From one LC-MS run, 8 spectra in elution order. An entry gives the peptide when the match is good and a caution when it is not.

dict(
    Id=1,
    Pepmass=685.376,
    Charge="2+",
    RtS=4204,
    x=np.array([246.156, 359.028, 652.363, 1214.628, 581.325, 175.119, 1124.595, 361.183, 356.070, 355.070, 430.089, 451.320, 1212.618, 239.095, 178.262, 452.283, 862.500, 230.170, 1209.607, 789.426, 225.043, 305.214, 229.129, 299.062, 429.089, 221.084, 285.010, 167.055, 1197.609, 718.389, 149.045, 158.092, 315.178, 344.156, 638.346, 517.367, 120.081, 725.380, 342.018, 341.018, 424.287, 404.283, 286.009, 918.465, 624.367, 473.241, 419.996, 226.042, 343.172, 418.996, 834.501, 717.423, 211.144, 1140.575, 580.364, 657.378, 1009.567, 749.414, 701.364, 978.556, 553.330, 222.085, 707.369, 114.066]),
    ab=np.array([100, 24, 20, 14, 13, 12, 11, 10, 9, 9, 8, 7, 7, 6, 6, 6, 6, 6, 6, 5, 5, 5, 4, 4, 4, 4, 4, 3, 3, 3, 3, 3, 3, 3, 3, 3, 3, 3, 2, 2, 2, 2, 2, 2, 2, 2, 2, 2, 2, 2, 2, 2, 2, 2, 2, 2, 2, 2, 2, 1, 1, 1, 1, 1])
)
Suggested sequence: [TMTpro]-FEAPLFN[Deamidated]AR
Assignment confidence: 99%
Backbone bonds with an ion: 8 of 8; Observed mass: 1368.737 Da
Explained peaks:
  175.12 y1+ +R
  246.16 y2+ +A
  361.18 y3+ +N[Deamidated]
  718.39 y6+ +PLF
  789.43 y7+ +A
  918.47 y8+ +E
  452.28 b1+ +[TMTpro]-F
  581.33 b2+ +E
  652.36 b3+ +A
  749.41 b4+ +P
  862.50 b5+ +L
  1009.57 b6+ +F
  1124.60 b7+ +N[Deamidated]
  158.09 y1-NH3+
  229.13 y2-NH3+
  343.17 y3-H2O+
  344.16 y3-NH3+
  701.36 y6-NH3+
  424.29 a1+
  553.33 a2+
  624.37 a3+
  834.50 a5+
  211.14 PL internal
  473.24 PLFN[Deamidated] internal
  120.08 Imm-F
  305.21 cleaved tag

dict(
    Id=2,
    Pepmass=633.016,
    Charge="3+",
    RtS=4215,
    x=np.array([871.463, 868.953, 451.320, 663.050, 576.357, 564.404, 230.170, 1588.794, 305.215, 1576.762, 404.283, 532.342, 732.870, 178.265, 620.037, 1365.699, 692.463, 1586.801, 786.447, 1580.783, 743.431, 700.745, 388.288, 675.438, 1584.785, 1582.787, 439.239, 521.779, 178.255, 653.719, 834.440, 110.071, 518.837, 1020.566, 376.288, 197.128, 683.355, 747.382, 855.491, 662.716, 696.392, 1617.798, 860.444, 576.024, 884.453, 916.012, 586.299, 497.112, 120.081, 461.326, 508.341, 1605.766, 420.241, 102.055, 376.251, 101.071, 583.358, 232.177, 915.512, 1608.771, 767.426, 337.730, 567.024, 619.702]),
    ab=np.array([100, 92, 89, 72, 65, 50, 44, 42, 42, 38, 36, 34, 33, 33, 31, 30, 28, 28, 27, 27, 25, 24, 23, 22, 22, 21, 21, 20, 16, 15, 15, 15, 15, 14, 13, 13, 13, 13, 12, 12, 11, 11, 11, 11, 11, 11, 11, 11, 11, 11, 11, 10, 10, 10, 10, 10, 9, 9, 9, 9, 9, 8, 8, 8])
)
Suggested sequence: [TMTpro]-VQPYLDEFQK[TMTpro] plus a sodium ion in place of a proton (+21.982 Da), site not determined
Assignment confidence: 25%
Observed mass: 1896.026 Da
Explained peaks:
  451.32 y1+ +K[TMTpro]
  439.24 y4++ +E[Cation:Na]FQ
  1365.70 y8+
  683.36 y8++
  747.38 y9++ +Q
  404.28 b1+ +[TMTpro]-V
  532.34 b2+ +Q
  1020.57 b6+
  860.44 y4-NH3+
  376.29 a1+
  101.07 Imm-Q
  120.08 Imm-F
  305.22 cleaved tag

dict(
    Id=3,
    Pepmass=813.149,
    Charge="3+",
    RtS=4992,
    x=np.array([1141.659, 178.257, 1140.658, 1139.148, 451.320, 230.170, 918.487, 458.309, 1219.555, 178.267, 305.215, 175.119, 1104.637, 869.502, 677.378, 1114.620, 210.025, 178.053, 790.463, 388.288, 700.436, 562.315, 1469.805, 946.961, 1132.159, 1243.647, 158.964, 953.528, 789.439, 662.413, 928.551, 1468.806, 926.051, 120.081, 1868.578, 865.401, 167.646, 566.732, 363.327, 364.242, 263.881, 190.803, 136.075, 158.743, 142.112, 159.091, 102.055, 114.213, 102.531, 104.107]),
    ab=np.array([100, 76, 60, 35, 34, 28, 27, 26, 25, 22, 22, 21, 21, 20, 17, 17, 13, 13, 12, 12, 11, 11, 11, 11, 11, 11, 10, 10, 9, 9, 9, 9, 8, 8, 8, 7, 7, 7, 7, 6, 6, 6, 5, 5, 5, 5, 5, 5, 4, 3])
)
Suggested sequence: K[TMTpro]VTK[TMTpro]EEWDIIEGLIR
Assignment confidence: 55%
Could also be: [TMTpro]-KVTK[TMTpro]EEWDIIEGLIR, probability 40%
Observed mass: 2436.425 Da
Explained peaks, taking the likeliest candidate:
  175.12 y1+ +R
  458.31 y4+ +GLI
  700.44 y6+ +IE
  928.55 y8+ +DI
  1114.62 y9+ +W
  1243.65 y10+ +E
  953.53 y13++ +TK[TMTpro]E
  662.41 b6++
  869.50 b9++ +WDI
  926.05 b10++ +I
  1132.16 b14++
  102.06 Imm-E
  159.09 Imm-W
  305.22 cleaved tag

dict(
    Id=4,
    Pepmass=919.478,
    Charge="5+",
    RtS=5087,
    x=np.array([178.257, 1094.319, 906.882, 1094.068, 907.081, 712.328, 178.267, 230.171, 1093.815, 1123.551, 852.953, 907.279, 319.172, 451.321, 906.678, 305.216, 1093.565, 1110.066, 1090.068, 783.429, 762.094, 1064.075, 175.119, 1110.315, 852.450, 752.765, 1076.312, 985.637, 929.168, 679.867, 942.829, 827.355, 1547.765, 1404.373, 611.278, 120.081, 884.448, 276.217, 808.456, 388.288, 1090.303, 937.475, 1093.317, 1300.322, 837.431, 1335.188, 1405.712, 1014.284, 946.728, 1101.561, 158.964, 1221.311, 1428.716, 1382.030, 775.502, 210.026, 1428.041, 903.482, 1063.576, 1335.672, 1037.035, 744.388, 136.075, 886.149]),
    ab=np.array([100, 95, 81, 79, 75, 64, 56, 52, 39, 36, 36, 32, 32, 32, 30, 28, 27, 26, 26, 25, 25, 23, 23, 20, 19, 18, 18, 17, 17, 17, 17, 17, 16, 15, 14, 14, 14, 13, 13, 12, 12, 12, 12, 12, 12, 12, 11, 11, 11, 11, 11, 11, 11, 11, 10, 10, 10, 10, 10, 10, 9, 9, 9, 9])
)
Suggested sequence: [TMTpro]-M[Oxidation]SVVAPVREEYADFK[TMTpro]PFEQAWEVK[TMTpro]DTYEGSR isolated at M+1
Assignment confidence: 85%
Backbone bonds with an ion: 11 of 30; Observed mass: 4592.354 Da (M+1 peak)
Explained peaks:
  175.12 y1+ +R
  319.17 y3+ +GS
  611.28 y5+ +YE
  712.33 y6+ +T
  827.36 y7+ +D
  679.87 y9++ +VK[TMTpro]
  744.39 y10++ +E
  837.43 y11++ +W
  1123.55 y16++
  808.46 b5+
  884.45 b13++
  120.08 Imm-F
  136.08 Imm-Y
  305.22 cleaved tag

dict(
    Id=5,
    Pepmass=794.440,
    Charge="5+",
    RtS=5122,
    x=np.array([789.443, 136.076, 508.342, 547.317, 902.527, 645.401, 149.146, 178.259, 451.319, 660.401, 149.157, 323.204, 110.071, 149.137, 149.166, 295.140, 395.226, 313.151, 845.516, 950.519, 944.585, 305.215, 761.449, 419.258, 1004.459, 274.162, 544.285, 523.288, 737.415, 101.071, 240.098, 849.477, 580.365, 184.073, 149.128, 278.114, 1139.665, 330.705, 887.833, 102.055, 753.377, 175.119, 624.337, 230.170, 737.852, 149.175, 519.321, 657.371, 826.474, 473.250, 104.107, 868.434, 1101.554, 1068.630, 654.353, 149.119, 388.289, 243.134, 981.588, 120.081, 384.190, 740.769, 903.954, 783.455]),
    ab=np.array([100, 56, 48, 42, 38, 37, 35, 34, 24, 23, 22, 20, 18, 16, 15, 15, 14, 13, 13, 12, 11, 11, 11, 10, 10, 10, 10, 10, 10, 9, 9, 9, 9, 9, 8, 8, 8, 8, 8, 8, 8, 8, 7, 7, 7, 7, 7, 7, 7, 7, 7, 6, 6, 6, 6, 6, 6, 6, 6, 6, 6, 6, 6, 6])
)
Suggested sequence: [TMTpro]-NQLEIYNQPSQAGPFDIK[TMTpro]EIEVTVHGK[TMTpro] isolated at M+1
Assignment confidence: 45%
Could also be: [TMTpro]-NQLEIYNQPSQ[Deamidated]AGPFDIK[TMTpro]EIEVTVHGK[TMTpro], probability 20%; [TMTpro]-NQLEIYN[Deamidated]QPSQAGPFDIK[TMTpro]EIEVTVHGK[TMTpro], probability 20%; [TMTpro]-NQLEIYNQ[Deamidated]PSQAGPFDIK[TMTpro]EIEVTVHGK[TMTpro], probability 5%
Observed mass: 3967.164 Da (M+1 peak)
Explained peaks, taking the likeliest candidate:
  451.32 y1+ +K[TMTpro]
  508.34 y2+ +G
  645.40 y3+ +H
  323.20 y3++
  845.52 y5+ +TV
  944.59 y6+ +V
  740.77 y14+++
  783.46 y16+++ +AG
  419.26 b1+ +[TMTpro]-N
  547.32 b2+ +Q
  660.40 b3+ +L
  789.44 b4+ +E
  902.53 b5+ +I
  519.32 a2+
  761.45 a4+
  243.13 LE internal
  278.11 YN internal
  295.14 QPS-H2O internal
  313.15 QPS internal
  384.19 PSQA internal
  101.07 Imm-Q
  102.06 Imm-E
  110.07 Imm-H
  120.08 Imm-F
  136.08 Imm-Y
  305.22 cleaved tag

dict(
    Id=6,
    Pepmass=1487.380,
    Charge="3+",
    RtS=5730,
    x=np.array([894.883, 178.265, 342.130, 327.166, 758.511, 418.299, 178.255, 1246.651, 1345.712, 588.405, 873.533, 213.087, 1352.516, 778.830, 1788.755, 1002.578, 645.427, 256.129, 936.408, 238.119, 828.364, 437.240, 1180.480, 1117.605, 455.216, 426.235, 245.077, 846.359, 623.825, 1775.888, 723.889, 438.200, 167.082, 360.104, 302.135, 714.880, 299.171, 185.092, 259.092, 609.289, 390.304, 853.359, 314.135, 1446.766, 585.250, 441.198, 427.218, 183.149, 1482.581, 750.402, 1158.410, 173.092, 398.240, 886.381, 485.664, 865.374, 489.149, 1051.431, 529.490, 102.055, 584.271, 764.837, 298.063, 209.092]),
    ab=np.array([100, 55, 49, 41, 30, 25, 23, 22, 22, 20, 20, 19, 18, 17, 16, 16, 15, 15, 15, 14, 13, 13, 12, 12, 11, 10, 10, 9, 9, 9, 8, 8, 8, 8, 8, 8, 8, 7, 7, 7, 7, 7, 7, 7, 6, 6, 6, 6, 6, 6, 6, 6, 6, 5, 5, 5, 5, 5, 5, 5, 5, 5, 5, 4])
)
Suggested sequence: [TMTpro]-LGLGIDEDEVTAEEPSAAVP[Oxidation]DEIPPLEGDEDASRMEEVD isolated at M+1
Assignment confidence: 45%
Could also be: [TMTpro]-LGLGIDEDEVTAEEP[Oxidation]SAAVPDEIPPLEGDEDASRMEEVD isolated at M+1, probability 45%
Observed mass: 4459.118 Da (M+1 peak)
Explained peaks, taking the likeliest candidate:
  865.37 y7+
  936.41 y8+ +A
  1051.43 y9+ +D
  1180.48 y10+ +E
  1352.52 y12+ +GD
  846.36 y15++ +PLE
  1788.76 y16+ +P
  894.88 y16++
  418.30 b1+ +[TMTpro]-L
  588.41 b3+ +GL
  645.43 b4+ +G
  758.51 b5+ +I
  873.53 b6+ +D
  1002.58 b7+ +E
  1117.61 b8+ +D
  1246.65 b9+ +E
  1345.71 b10+ +V
  1446.77 b11+ +T
  1775.89 b14+ +AEE
  390.30 a1+
  167.08 PS-H2O internal
  173.09 TA internal
  185.09 PS internal
  238.12 PSA-H2O internal
  245.08 DE internal
  256.13 PSA internal
  259.09 EE internal
  302.14 TAE internal
  314.14 EPS internal
  327.17 PSAA internal
  360.10 DED internal
  426.24 PSAAV internal
  437.24 EIPP internal
  455.22 DEIP internal
  489.15 DEDE internal
  609.29 PPLEGD internal
  102.06 Imm-E

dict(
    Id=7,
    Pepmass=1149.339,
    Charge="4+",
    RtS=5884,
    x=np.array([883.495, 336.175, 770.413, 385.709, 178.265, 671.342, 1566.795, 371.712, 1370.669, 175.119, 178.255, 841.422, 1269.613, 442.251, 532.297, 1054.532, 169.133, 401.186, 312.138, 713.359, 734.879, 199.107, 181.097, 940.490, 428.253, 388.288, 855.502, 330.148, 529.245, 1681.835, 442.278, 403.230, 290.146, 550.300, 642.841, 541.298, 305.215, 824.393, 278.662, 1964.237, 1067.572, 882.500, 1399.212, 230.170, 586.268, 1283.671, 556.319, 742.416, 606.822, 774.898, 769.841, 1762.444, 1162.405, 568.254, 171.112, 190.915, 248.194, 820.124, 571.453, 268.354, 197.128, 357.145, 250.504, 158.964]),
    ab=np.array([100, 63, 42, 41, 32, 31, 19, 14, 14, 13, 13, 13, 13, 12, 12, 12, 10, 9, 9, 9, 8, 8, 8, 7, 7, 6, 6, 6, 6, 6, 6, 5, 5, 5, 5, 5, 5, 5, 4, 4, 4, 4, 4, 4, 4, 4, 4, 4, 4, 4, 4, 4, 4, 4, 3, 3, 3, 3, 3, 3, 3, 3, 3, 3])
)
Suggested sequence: [TMTpro]-HNDVIPTMAQGVTEYK[TMTpro]ESFGVDPVTSQNVQYFLDR isolated at M+1
Assignment confidence: 99%
Backbone bonds with an ion: 21 of 34; Observed mass: 4593.327 Da (M+1 peak)
Explained peaks:
  175.12 y1+ +R
  290.15 y2+ +D
  403.23 y3+ +L
  550.30 y4+ +F
  713.36 y5+ +Y
  841.42 y6+ +Q
  940.49 y7+ +V
  1054.53 y8+ +N
  1269.61 y10+ +SQ
  1370.67 y11+ +T
  1566.80 y13+ +PV
  1681.84 y14+ +D
  442.28 b1+ +[TMTpro]-H
  556.32 b2+ +N
  278.66 b2++
  671.34 b3+ +D
  336.18 b3++
  770.41 b4+ +V
  385.71 b4++
  883.50 b5+ +I
  442.25 b5++
  541.30 b7++ +PT
  606.82 b8++ +M
  1283.67 b9+ +A
  734.88 b11++ +QG
  824.39 y6-NH3+
  774.90 y13-H2O++
  742.42 a4+
  855.50 a5+
  169.13 PV-CO internal
  171.11 PT-CO internal
  181.10 PT-H2O internal
  197.13 PV internal
  199.11 PT internal
  312.14 PTM-H2O internal
  330.15 PTM internal
  401.19 PTMA internal
  529.25 PTMAQ internal
  586.27 PTMAQG internal
  305.22 cleaved tag

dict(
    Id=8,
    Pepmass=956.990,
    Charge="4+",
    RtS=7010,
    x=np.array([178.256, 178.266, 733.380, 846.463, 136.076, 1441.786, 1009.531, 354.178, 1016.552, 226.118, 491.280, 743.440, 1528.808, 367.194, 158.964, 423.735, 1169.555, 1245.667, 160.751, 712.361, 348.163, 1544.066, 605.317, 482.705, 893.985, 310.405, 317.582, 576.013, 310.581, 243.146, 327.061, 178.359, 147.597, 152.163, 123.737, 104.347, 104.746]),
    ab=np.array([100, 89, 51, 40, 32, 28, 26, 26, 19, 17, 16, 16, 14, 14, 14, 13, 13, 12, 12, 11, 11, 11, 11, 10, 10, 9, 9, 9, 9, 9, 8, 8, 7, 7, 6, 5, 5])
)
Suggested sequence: [TMTpro]-GENQLYC[Carbamidomethyl]YEVTPQQPALSPVTQC[Carbamidomethyl]ILENVLR isolated at M+1
Assignment confidence: 85%
Backbone bonds with an ion: 11 of 29; Observed mass: 3823.931 Da (M+1 peak)
Explained peaks:
  743.44 y6+
  1016.55 y8+ +C[Carbamidomethyl]I
  1245.67 y10+ +TQ
  1441.79 y12+ +PV
  1528.81 y13+ +S
  491.28 b2+ +[TMTpro]-GE
  605.32 b3+ +N
  733.38 b4+ +Q
  846.46 b5+ +L
  1009.53 b6+ +Y
  1169.56 b7+ +C[Carbamidomethyl]
  354.18 PQQ internal
  136.08 Imm-Y

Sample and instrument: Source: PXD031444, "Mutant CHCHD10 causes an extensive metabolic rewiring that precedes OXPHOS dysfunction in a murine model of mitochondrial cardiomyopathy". Sample: Mus musculus. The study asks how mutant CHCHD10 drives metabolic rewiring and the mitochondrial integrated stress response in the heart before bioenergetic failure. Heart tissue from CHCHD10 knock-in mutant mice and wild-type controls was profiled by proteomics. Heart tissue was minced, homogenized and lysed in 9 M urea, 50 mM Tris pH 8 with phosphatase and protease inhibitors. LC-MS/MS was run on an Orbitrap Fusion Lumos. Cleaved with trypsin. Instrument = Orbitrap Fusion Lumos; fragmentation = HCD.